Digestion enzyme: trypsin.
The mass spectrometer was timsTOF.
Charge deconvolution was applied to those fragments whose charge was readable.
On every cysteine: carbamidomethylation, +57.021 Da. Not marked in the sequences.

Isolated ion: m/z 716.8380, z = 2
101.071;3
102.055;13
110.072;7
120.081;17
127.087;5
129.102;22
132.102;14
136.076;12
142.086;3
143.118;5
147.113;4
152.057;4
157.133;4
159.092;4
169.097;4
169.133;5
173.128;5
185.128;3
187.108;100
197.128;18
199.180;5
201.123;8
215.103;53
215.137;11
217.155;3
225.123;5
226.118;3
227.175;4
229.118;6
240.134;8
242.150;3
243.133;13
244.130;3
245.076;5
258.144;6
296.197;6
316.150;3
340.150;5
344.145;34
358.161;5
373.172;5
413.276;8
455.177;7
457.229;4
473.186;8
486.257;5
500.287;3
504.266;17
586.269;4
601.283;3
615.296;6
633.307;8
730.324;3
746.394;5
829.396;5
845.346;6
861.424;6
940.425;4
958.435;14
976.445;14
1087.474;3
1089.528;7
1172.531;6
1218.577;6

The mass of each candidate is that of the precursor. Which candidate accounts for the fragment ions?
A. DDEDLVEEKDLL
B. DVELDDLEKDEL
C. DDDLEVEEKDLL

DVELDDLEKDEL, candidate B. Matches (b and y ions) = 2 for A, 12 for B and 2 for C.

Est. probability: 99%
Peak identities: E immonium at 102.055, y(1) at 132.102, a(2) at 187.108, internal VE-CO at 201.123, b(2) at 215.103, internal VE at 229.118, internal EK-H2O at 240.134, y(2)-H2O at 243.133, internal KD at 244.130, internal DE at 245.076, internal EK at 258.144, a(3) at 316.150, b(3) at 344.145, y(3)-H2O at 358.161, internal EKD at 373.172, b(4) at 457.229, internal ELDD at 473.186, y(4)-H2O at 486.257, y(4) at 504.266, y(10)-NH3++ at 601.283, y(5)-H2O at 615.296, y(5) at 633.307, y(6) at 746.394, y(7) at 861.424, y(8)-H2O at 958.435, y(8) at 976.445, y(9) at 1089.528, b(10) at 1172.531, y(10) at 1218.577